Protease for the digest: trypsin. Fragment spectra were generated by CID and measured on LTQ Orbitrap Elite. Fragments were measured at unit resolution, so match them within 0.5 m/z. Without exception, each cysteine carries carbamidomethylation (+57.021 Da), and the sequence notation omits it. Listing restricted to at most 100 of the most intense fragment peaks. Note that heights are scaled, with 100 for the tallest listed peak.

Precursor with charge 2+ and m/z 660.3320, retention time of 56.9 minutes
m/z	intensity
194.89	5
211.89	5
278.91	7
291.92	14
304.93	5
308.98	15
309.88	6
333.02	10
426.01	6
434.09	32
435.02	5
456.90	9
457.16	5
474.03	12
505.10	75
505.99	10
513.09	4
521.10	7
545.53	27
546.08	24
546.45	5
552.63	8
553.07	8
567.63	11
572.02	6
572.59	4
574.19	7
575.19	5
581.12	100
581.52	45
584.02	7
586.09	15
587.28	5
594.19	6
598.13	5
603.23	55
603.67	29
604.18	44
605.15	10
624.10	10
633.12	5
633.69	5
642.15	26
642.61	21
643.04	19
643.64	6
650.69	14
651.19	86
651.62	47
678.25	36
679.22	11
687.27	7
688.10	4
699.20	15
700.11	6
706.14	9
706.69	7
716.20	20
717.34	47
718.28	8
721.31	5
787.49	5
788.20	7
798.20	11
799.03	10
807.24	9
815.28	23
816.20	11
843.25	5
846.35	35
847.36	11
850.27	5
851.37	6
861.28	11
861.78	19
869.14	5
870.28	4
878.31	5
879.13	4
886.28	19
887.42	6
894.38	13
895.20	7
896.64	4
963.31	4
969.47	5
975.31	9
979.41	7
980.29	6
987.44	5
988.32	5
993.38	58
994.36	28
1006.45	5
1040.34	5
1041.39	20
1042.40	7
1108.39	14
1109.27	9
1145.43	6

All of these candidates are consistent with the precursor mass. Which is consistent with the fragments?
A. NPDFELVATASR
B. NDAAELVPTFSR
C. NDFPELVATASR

Answer: A
Matched b and y fragment ions: 16 for A, 4 for B and 14 for C.

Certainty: 99%
Peak assignments: 333.02 -> y(3); 434.09 -> y(4); 505.10 -> y(5); 717.34 -> y(7); 846.35 -> y(8); 993.38 -> y(9); 1108.39 -> y(10); 474.03 -> b(4); 716.20 -> b(6); 815.28 -> b(7); 886.28 -> b(8); 987.44 -> b(9); 1145.43 -> b(11); 194.89 -> b(2)-NH3; 308.98 -> b(3)-H2O; 457.16 -> b(4)-NH3; 586.09 -> b(5)-NH3; 699.20 -> b(6)-NH3; 798.20 -> b(7)-NH3; 1040.34 -> b(10)-H2O; 1041.39 -> b(10)-NH3; 603.23 -> y(11)^2+ or b(5); 651.19 -> prec-H2O^2+; 435.02 -> y(4) 13C; 505.99 -> y(5) 13C; 700.11 -> b(6)-NH3 13C; 718.28 -> y(7) 13C; 816.20 -> b(7) 13C; 847.36 -> y(8) 13C; 887.42 -> b(8) 13C; 994.36 -> y(9) 13C; 1042.40 -> b(10)-NH3 13C; 1109.27 -> y(10) 13C